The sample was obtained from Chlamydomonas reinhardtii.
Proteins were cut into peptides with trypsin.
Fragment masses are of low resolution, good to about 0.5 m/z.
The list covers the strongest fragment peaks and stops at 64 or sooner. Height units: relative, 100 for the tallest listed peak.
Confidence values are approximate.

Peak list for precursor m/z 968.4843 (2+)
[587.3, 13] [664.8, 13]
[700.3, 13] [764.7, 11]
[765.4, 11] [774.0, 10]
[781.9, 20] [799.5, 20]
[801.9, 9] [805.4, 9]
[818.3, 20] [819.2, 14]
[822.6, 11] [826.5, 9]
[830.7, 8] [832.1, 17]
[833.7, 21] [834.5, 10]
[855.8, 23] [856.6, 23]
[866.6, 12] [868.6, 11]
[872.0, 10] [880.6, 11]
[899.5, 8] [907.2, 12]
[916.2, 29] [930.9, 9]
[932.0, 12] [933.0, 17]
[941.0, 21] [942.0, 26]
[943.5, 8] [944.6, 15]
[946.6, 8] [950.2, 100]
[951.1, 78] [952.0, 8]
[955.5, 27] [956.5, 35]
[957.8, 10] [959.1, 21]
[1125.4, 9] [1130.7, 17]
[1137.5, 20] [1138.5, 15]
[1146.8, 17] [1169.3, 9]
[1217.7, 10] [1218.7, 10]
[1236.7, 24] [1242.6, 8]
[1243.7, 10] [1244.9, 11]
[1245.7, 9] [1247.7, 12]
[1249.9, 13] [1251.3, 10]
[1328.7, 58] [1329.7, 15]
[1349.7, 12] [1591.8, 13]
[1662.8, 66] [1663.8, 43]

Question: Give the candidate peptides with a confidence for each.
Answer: WFQQEFDGVVLNKAPAS
ID confidence: very strong

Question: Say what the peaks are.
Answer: y6 at 587.3, y7 at 700.3, y8 at 799.5, y15²⁺ at 801.9, y9-H2O or b15²⁺ at 880.6, y10 at 955.5, b9 at 1137.5, b9 M+1 at 1138.5, y12 at 1217.7, b10 at 1236.7, y13-H2O at 1328.7, b11 at 1349.7, b13 at 1591.8, b14 at 1662.8, b14 M+1 at 1663.8

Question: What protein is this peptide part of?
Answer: Large ribosomal subunit protein uL5 (RPL11, P50881), residues 154 to 170 (other genes whose proteins hold it: 1).